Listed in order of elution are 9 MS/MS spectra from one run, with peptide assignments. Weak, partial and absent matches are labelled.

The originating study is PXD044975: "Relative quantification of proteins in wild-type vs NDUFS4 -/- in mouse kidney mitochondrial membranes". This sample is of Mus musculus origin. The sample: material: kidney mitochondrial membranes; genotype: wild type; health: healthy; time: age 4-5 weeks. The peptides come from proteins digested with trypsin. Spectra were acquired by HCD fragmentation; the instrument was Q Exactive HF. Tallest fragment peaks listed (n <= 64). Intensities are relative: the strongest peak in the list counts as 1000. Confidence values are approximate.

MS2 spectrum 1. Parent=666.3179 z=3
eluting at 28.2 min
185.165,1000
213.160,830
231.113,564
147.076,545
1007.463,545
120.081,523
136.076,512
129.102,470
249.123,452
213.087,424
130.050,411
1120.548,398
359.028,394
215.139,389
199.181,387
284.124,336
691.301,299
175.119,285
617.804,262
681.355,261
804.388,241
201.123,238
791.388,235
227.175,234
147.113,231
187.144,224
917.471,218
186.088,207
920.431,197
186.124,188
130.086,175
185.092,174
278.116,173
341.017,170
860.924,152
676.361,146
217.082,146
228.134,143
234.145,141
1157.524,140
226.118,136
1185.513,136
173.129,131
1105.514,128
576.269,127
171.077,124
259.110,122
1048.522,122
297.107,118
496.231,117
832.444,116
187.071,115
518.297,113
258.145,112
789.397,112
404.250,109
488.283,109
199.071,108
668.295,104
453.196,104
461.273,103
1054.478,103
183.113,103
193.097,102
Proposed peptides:
- EFSTETHEELLYNKEK [0.80]
What each peak is:
- 120.081: F immonium
- 129.102: y1-H2O
- 130.086: y1-NH3
- 136.076: Y immonium
- 147.113: y1
- 249.123: a2
- 258.145: y2-H2O
- 259.110: b2-H2O
- 404.250: y3
- 518.297: y4
- 681.355: y5
- 860.924: y14²⁺
- 1185.513: b10-H2O

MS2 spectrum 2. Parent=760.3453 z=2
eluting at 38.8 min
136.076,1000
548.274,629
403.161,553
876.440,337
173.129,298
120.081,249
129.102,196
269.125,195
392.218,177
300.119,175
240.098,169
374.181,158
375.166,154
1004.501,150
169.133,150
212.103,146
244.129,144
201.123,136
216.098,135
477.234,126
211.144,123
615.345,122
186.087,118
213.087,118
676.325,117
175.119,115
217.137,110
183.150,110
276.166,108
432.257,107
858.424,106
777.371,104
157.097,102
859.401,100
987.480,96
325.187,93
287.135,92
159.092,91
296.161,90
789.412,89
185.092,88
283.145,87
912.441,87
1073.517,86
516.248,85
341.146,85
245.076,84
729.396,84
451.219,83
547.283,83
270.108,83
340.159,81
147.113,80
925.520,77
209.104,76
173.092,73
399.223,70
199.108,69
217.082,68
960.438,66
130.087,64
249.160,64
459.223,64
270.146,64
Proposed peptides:
- ANTAAMTLEN[+0.9840]QHAF [0.65]
- ANTAAMTLENQ[+0.9840]HAF [0.05]
The peaks do not settle the modification site.
What each peak is for the leading candidate:
- 120.081: F immonium
- 186.087: b2
- 269.125: b3-H2O
- 270.108: b3-NH3
- 287.135: b3
- 340.159: b4-H2O
- 341.146: b4-NH3
- 374.181: y3
- 859.401: y7
- 960.438: y8

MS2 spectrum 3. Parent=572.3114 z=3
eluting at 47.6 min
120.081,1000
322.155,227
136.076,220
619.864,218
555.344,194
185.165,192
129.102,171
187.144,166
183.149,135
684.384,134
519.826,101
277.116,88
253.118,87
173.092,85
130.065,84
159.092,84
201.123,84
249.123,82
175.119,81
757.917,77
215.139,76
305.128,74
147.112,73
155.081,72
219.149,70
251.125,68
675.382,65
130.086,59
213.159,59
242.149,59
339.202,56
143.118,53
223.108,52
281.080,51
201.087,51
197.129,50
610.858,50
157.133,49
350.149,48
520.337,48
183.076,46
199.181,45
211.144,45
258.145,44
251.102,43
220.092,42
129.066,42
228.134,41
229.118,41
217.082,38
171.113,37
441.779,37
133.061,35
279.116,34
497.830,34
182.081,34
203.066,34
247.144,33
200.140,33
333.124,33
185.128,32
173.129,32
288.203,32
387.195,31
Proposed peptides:
- EAFEEAGVLLLRPRD [0.99]
Calculated monoisotopic mass: 1713.9050 Da
Error: +4.3 ppm
From protein: Acyl-coenzyme A diphosphatase NUDT19 (Nudt19, P11930)
Residues: 112-126
Taxon: Mus musculus
Termini: one end was not made by the enzyme
What each peak is:
- 120.081: F immonium
- 173.092: a2
- 183.076: b2-H2O
- 201.087: b2
- 228.134: AGV internal
- 387.195: y3
- 441.779: y7²⁺
- 519.826: y9²⁺
- 555.344: y10²⁺
- 610.858: y11-H2O²⁺
- 619.864: y11²⁺
- 675.382: y12-H2O²⁺
- 684.384: y12²⁺
- 757.917: y13²⁺

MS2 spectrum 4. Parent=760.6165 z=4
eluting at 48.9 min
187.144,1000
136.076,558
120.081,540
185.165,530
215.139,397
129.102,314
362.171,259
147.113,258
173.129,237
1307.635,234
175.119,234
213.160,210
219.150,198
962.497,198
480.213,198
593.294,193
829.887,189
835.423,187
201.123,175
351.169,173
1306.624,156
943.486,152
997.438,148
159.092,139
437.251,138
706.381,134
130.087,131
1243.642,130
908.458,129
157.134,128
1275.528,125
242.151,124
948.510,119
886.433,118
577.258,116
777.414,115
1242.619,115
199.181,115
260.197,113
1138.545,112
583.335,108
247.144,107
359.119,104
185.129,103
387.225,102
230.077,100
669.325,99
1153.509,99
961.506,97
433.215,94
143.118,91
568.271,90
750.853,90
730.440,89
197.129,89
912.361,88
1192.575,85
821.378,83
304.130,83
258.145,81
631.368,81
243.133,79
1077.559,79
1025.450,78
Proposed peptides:
- WM[+15.9949]HPSQELQIIGTYAQTEMGHGTHLR at M+2 [0.90]
Calculated monoisotopic mass: 3036.4334 Da
From protein: Peroxisomal acyl-coenzyme A oxidase 1 (Acox1, Q9R0H0)
Residues: 123-148
Taxon: Mus musculus
What each peak is:
- 136.076: Y immonium
- 159.092: W immonium
- 175.119: y1
- 577.258: b9²⁺
- 583.335: y5
- 669.325: y12²⁺
- 750.853: y13²⁺
- 777.414: y7
- 821.378: y15-NH3²⁺
- 829.887: y15²⁺
- 886.433: b15²⁺
- 908.458: y8
- 912.361: b7
- 1025.450: b8
- 1138.545: y10
- 1153.509: b9

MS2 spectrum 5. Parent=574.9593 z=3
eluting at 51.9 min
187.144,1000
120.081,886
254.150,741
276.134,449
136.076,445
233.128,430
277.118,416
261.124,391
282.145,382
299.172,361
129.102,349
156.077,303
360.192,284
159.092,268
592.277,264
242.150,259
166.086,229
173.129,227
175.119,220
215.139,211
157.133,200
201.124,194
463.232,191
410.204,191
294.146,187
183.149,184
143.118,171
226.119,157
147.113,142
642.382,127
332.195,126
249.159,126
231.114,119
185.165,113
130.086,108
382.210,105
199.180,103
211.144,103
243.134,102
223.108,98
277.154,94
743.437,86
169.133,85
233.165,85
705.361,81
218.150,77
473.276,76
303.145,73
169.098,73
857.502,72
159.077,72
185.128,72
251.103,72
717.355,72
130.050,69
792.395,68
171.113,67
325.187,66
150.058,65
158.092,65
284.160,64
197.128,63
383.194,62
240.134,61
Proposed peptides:
- TIPYVLEDSLEMNAK [0.99]
Calculated monoisotopic mass: 1721.8546 Da
Error: +0.9 ppm
From protein: Meprin A subunit beta (Mep1b, Q61847)
Residues: 75-89
Taxon: Mus musculus
Termini: one end was not made by the enzyme
What each peak is:
- 129.102: y1-H2O
- 130.086: y1-NH3
- 136.076: Y immonium
- 147.113: y1
- 187.144: a2
- 197.128: b2-H2O
- 201.124: y2-NH3
- 215.139: b2
- 218.150: y2
- 332.195: y3
- 360.192: PYV internal
- 463.232: y4
- 473.276: IPYV internal
- 592.277: y5
- 705.361: y6
- 792.395: y7

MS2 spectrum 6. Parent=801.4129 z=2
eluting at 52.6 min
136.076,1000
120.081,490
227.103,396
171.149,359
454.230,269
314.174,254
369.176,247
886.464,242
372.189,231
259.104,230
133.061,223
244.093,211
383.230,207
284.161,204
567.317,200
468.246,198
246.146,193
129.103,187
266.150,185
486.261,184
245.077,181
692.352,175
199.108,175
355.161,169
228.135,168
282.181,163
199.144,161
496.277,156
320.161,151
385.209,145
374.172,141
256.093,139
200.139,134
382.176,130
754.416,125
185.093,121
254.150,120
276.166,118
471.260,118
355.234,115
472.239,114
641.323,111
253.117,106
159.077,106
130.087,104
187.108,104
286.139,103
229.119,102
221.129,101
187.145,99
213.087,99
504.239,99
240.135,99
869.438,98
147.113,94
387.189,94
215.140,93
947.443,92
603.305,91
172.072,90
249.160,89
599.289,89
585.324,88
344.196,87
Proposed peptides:
- VVDASIMPSVVSGNLN [0.99]
Calculated monoisotopic mass: 1600.8131 Da
Error: -1.1 ppm
From protein: Choline dehydrogenase, mitochondrial (Chdh, Q8BJ64)
Residues: 544-559
Taxon: Mus musculus
Termini: one end was not made by the enzyme
What each peak is:
- 133.061: y1
- 171.149: a2
- 199.144: b2
- 228.135: y2-H2O
- 229.119: y2-NH3
- 246.146: y2
- 259.104: SGN internal
- 266.150: PSV-H2O internal
- 284.161: PSV internal
- 286.139: VDA internal
- 314.174: b3
- 372.189: SGNL internal
- 383.230: PSVV internal
- 385.209: b4
- 387.189: DASI internal
- 454.230: b5-H2O
- 472.239: b5
- 504.239: y5
- 567.317: b6-H2O
- 585.324: b6
- 603.305: y6
- 869.438: y9-NH3
- 886.464: y9

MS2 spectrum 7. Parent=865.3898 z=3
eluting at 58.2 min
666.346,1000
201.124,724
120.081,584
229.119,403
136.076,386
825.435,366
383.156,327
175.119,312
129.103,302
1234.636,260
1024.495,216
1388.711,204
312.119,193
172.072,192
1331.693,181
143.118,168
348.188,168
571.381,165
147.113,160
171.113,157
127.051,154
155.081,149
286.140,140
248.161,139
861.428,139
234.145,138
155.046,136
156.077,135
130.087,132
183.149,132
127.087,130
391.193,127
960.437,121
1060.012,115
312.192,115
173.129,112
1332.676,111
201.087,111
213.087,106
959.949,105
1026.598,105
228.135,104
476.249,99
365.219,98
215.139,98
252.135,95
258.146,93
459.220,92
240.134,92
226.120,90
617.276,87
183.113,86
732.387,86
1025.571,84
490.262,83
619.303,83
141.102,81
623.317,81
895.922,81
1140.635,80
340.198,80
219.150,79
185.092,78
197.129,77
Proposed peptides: none found

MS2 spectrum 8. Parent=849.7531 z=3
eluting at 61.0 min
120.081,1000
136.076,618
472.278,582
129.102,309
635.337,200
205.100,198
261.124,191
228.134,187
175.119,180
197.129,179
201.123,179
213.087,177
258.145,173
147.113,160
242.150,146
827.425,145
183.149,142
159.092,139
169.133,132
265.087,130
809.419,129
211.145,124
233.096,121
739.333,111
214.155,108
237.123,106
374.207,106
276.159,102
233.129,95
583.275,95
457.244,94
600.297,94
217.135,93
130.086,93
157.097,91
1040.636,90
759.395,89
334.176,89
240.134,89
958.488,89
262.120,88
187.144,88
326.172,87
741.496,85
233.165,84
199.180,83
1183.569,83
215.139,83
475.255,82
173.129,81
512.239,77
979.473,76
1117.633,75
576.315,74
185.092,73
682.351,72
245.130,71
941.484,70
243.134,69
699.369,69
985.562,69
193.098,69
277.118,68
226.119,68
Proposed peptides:
- QLATDAVQIFGGYGFNTEYPVEK [0.90]
Calculated monoisotopic mass: 2546.2329 Da
Error: +1.8 ppm
From protein: Medium-chain specific acyl-CoA dehydrogenase, mitochondrial (Acadm, P45952)
Residues: 367-389
Taxon: Mus musculus
Termini: one end was not made by the enzyme
What each peak is:
- 120.081: F immonium
- 129.102: y1-H2O
- 130.086: y1-NH3
- 136.076: Y immonium
- 147.113: y1
- 169.133: PV-CO internal
- 197.129: PV internal
- 214.155: a2
- 228.134: VQ internal
- 233.129: YP-CO internal
- 242.150: b2
- 258.145: y2-H2O
- 261.124: YP internal
- 262.120: FN internal
- 276.159: y2
- 326.172: PVE internal
- 472.278: y4
- 512.239: b5-NH3
- 583.275: b6-NH3
- 600.297: b6
- 635.337: y5
- 682.351: b7-NH3
- 699.369: b7
- 809.419: b8-H2O
- 827.425: b8
- 979.473: y8
- 1183.569: y10

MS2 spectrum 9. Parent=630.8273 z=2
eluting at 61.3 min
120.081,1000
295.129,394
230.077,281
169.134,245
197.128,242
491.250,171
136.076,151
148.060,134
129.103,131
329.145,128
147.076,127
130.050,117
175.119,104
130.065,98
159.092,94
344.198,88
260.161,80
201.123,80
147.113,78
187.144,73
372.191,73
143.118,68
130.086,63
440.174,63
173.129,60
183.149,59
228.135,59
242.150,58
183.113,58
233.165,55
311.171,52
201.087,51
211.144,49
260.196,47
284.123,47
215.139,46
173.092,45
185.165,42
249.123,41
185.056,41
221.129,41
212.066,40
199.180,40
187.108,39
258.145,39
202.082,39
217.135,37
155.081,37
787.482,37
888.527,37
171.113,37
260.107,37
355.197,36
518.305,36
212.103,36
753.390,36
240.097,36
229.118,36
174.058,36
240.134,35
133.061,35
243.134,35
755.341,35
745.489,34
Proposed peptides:
- DNVAGVTLPVFE [0.65]
What each peak is:
- 120.081: F immonium
- 130.050: y1-H2O
- 143.118: VA-CO internal
- 148.060: y1
- 169.134: PV-CO internal
- 171.113: VA internal
- 173.129: VT-CO internal
- 183.113: VT-H2O internal
- 183.149: LP-CO internal
- 187.144: TL-CO internal
- 197.128: PV internal
- 201.123: VT internal
- 202.082: a2
- 211.144: LP internal
- 212.066: b2-H2O
- 215.139: TL internal
- 228.135: VAG internal
- 230.077: b2
- 240.134: GVT-H2O internal
- 258.145: GVT internal
- 295.129: y2
- 329.145: b3
- 344.198: PVF internal
- 440.174: b5-NH3
- 491.250: y4